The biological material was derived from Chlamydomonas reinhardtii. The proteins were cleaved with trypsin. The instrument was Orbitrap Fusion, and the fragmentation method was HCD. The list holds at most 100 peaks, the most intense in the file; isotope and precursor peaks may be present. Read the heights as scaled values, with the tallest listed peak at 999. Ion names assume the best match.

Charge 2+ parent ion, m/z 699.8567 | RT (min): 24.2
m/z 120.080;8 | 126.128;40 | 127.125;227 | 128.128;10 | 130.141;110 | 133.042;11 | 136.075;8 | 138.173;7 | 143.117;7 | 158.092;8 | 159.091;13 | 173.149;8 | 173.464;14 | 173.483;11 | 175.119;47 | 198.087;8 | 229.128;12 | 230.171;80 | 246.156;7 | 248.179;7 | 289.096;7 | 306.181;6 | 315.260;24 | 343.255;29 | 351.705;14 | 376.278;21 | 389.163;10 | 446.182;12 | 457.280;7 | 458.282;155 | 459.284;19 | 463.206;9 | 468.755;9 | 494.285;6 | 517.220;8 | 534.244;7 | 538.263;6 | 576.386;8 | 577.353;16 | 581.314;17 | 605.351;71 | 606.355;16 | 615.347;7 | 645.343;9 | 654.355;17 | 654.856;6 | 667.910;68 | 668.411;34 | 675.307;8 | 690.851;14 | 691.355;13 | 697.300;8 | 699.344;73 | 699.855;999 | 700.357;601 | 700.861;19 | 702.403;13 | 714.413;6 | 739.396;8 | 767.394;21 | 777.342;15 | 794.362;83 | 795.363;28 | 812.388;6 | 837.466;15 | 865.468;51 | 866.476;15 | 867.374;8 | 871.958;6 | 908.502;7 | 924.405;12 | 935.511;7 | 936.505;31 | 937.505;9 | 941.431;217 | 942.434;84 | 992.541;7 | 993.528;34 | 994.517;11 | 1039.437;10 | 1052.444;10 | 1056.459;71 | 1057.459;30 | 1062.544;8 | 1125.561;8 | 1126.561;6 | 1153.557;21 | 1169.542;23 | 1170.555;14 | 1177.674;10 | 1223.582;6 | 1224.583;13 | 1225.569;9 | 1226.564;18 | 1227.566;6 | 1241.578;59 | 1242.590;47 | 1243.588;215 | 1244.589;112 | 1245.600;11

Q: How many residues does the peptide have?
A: A total of 10 residues.

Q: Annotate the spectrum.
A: F immonium at 120.08, reporter at 126.13, reporter at 127.13, reporter at 128.13, reporter at 130.14, C(cam) immonium at 133.04, Y immonium at 136.08, y(1)-NH3 at 158.09, y(1) at 175.12, y(2)-NH3 at 229.13, whole tag at 230.17, y(2) at 246.16, AGC[+57.0215] internal at 289.10, a(1) at 315.26, b(1) at 343.26, y(3)-NH3 at 389.16, y(4)-NH3 at 446.18, b(2) at 458.28, b(2)+i at 459.28, y(4) at 463.21, y(5)-NH3 at 517.22, y(5) at 534.24, a(3) at 577.35, b(3) at 605.35, b(3)+i at 606.36, prec-H2O^2 at 690.85, prec-H2O^2+i at 691.36, prec^2 at 699.86, prec^2+i at 700.36, prec^2+2i at 700.86, b(4) at 702.40, y(7)-NH3 at 777.34, y(7) at 794.36, y(7)+i at 795.36, a(5) at 837.47, b(5) at 865.47, b(5)+i at 866.48, y(8)-NH3 at 924.41, b(6) at 936.51, b(6)+i at 937.51, y(8) at 941.43, y(8)+i at 942.43, b(7) at 993.53, y(9)-NH3 at 1039.44, y(9) at 1056.46, y(9)+i at 1057.46, a(8) at 1125.56, a(8)+i at 1126.56, b(8) at 1153.56, b(9) at 1224.58

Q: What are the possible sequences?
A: [+229.1629]-LDFPYAGC[+57.0215]AR
Match probability: 99%
Other possibilities: -